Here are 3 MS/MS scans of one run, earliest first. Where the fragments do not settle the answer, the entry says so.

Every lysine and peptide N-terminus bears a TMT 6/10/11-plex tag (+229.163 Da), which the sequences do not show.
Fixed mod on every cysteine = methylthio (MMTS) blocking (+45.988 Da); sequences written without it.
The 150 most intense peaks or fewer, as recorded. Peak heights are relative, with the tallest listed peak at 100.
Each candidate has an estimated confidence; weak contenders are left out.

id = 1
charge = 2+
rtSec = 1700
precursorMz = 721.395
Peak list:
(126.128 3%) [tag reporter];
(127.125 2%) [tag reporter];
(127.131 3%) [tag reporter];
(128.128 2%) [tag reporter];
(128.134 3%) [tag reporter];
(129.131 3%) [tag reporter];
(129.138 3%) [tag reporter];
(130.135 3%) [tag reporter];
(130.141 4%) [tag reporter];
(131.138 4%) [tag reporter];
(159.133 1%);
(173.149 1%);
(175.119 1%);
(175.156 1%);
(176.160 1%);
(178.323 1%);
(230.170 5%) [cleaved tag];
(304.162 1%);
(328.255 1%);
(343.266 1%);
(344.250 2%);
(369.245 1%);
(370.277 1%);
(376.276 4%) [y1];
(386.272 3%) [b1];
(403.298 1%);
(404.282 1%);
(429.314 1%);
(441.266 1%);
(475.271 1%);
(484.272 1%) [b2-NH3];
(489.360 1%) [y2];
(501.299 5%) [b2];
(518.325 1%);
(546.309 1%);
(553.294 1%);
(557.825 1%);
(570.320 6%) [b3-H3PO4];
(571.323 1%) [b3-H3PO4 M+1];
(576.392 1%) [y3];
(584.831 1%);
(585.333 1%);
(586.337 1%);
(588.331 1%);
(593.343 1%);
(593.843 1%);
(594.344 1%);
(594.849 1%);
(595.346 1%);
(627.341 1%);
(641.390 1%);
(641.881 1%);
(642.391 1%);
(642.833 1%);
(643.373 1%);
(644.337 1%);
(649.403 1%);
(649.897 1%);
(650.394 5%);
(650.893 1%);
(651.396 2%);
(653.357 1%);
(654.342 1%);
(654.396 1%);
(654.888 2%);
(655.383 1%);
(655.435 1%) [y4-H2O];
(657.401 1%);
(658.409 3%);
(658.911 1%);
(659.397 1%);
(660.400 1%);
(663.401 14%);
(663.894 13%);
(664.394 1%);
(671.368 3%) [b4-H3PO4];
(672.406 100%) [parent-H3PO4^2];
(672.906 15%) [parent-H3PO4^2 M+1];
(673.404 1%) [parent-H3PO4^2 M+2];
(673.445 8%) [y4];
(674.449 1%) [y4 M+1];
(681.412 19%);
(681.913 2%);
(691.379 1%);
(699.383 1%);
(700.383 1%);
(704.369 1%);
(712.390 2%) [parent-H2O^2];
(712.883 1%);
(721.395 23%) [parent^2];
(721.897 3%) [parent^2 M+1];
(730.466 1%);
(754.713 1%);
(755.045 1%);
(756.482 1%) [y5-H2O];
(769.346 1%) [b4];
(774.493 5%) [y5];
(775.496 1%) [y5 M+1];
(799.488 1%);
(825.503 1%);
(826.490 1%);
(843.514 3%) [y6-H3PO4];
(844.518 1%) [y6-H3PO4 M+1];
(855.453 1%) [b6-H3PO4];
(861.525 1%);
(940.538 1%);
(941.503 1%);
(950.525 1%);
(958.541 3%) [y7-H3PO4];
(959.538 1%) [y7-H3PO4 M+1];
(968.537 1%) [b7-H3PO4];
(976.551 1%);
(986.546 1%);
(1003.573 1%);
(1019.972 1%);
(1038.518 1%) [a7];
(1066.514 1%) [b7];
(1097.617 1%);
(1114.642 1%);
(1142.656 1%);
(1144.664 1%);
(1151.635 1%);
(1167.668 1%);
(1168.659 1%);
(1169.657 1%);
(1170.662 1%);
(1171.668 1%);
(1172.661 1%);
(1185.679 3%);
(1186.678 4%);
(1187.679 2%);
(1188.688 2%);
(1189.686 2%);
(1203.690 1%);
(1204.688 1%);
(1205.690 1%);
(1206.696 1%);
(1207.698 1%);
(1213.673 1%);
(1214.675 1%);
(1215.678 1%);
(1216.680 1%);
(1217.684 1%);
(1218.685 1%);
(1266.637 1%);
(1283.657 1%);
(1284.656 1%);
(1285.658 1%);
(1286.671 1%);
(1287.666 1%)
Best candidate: RDS(ph)TPSLK
ID confidence: 0.95
Mods: phosphorylation on S3 | Formula: C53[13C]8H107N14[15N]2O21P | Source protein: Low density lipoprotein receptor adapter protein 1 (Ldlrap1, Q8C142) | Organism: Mus musculus

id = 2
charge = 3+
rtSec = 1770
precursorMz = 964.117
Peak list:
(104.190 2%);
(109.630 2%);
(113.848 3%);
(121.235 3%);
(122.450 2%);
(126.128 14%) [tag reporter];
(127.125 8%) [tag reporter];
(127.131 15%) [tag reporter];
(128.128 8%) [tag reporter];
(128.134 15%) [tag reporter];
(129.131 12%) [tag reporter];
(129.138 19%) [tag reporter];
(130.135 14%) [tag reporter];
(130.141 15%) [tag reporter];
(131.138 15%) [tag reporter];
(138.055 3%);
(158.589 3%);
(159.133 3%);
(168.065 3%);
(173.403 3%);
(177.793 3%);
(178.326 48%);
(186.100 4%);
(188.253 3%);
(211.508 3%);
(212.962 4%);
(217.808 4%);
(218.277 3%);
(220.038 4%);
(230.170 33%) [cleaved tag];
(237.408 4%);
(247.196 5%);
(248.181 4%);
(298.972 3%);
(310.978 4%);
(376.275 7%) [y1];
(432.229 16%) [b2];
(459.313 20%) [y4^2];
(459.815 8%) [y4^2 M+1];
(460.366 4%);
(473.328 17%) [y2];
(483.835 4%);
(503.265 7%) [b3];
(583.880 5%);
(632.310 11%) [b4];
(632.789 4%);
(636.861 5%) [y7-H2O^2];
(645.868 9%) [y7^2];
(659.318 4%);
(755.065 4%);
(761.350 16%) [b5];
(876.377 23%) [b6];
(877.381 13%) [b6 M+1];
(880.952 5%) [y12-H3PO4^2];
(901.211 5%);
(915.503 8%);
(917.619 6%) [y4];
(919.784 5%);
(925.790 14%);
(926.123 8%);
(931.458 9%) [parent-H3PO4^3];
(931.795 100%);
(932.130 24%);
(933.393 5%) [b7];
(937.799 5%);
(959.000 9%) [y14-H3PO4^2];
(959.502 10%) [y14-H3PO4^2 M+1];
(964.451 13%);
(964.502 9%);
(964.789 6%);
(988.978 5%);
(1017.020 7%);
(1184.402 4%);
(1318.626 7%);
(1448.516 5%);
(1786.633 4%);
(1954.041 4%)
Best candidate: SDAEEDGVTGS(ph)QDEEDSKPK
ID confidence: 0.50
Not ruled out: SDAEEDGVT(ph)GSQDEEDSKPK [0.50]
Positional isomers that this scan does not fully resolve.
Source protein: Calnexin (Canx, P35564) | Organism: Mus musculus

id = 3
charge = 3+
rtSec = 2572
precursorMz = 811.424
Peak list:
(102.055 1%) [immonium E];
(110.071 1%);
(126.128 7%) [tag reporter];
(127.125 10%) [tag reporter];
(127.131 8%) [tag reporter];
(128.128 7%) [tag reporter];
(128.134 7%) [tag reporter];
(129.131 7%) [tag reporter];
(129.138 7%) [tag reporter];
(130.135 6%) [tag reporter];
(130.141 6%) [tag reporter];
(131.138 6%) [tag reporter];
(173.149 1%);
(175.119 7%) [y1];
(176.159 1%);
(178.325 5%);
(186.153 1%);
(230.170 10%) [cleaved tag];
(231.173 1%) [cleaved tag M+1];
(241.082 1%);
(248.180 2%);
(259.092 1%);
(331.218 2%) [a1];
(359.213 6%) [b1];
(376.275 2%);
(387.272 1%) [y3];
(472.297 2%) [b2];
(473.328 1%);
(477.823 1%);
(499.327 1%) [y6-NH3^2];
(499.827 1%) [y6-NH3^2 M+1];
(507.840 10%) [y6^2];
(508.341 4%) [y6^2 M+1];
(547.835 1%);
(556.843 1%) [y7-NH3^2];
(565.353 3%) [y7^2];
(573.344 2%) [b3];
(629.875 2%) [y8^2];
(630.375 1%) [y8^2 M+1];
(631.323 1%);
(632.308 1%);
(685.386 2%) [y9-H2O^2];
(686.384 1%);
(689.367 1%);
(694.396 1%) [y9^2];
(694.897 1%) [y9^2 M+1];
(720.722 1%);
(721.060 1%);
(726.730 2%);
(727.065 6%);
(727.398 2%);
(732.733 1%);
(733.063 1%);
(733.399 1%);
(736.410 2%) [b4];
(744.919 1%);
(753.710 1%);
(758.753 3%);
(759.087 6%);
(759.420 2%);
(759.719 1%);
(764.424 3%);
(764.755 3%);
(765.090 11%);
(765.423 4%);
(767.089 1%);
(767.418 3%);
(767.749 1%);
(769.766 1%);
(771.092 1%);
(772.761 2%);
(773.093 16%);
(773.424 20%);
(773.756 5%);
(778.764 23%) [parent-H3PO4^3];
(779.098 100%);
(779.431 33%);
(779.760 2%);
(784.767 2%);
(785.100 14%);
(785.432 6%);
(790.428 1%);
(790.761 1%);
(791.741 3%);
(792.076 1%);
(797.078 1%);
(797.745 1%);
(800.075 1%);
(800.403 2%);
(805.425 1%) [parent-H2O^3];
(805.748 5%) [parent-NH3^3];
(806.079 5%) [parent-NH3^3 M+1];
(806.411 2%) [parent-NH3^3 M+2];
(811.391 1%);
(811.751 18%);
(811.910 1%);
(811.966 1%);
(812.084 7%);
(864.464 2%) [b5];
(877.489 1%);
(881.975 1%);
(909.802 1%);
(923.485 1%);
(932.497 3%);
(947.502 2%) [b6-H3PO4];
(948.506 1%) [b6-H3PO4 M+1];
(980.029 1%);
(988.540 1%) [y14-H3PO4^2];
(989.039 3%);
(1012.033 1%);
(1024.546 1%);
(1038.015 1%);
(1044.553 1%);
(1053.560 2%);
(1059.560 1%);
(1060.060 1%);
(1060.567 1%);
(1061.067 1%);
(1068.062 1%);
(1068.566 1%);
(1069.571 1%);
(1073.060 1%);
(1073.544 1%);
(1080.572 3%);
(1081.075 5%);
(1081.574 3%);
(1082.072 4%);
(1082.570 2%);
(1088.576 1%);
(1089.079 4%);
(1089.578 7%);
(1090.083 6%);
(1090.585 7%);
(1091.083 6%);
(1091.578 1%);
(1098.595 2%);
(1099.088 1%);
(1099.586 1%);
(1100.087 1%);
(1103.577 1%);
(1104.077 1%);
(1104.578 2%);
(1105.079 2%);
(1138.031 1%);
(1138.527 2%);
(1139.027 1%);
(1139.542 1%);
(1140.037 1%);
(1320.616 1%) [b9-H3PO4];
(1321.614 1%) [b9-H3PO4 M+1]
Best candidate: ELTYQT(ph)EEDRKNVLR
ID confidence: 0.99
Mods: phosphorylation on T6 | Formula: C96[13C]8H173N26[15N]2O36P

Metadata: The sample under study is from Mus musculus. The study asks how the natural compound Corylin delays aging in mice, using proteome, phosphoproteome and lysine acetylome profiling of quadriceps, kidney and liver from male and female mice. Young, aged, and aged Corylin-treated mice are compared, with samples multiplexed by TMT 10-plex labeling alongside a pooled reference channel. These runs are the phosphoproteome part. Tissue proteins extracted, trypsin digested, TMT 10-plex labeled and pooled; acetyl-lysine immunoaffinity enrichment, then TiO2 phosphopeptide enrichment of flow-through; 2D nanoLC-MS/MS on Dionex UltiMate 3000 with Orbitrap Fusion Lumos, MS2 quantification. Experimental condition: strain: C57BL/6J; material: quadriceps muscle; extract: TiO2 phosphopeptide enrichment (acetyl-lysine flow-through); sex: male; mixed groups: young, aged, aged + Corylin, pooled reference. Enzymatic digestion was performed using trypsin. Run on Orbitrap Fusion Lumos.